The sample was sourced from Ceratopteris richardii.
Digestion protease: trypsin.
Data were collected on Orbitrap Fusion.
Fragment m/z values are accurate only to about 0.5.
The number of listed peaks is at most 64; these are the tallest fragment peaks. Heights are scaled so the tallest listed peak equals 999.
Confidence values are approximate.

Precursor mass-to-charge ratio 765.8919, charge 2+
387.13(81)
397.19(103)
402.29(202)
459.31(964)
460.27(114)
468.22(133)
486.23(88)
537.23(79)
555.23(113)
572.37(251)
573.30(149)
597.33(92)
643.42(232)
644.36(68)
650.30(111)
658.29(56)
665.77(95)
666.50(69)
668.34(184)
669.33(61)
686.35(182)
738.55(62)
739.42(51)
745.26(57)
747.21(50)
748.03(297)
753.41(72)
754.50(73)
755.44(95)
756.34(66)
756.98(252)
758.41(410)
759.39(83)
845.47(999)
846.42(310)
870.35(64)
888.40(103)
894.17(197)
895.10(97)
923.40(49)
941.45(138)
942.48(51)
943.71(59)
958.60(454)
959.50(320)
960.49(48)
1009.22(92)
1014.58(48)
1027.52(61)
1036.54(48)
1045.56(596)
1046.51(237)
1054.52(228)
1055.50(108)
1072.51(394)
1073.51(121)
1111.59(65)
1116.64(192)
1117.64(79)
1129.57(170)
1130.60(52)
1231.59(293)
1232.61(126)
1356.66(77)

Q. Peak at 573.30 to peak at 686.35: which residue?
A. The peaks are 113.05 apart, matching leucine or isoleucine (L/I) with residue mass 113.08.

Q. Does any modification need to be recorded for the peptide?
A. None to report.

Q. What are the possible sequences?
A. {"EAVDASLSDAIGGGIR": "99%"}

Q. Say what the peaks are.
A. y4+ (402.29); y5+ (459.31); y6+ (572.37); y7+ (643.42); y8+ (758.41); y9+ (845.47); y10+ (958.60); y11+ (1045.56); y12+ (1116.64); y13+ (1231.59); b5+ (486.23); b6+ (573.30); b7+ (686.35); b9+ (888.40); b11+ (1072.51); b12+ (1129.57); b15+ (1356.66); y11-H2O+ (1027.52); b4-H2O+ (397.19); b5-H2O+ (468.22); b6-H2O+ (555.23); b7-H2O+ (668.34); b8-H2O+ (755.44); b9-H2O+ (870.35); b10-H2O+ (941.45); b11-H2O+ (1054.52); b12-H2O+ (1111.59); a4+ (387.13); a7+ (658.29); precursor-H2O++ (756.98); y5+ isotope (460.27); y7+ isotope (644.36); y8+ isotope (759.39); y9+ isotope (846.42); y11+ isotope (1046.51); b11-H2O+ isotope (1055.50); b11+ isotope (1073.51); y12+ isotope (1117.64); b12+ isotope (1130.60); y13+ isotope (1232.61)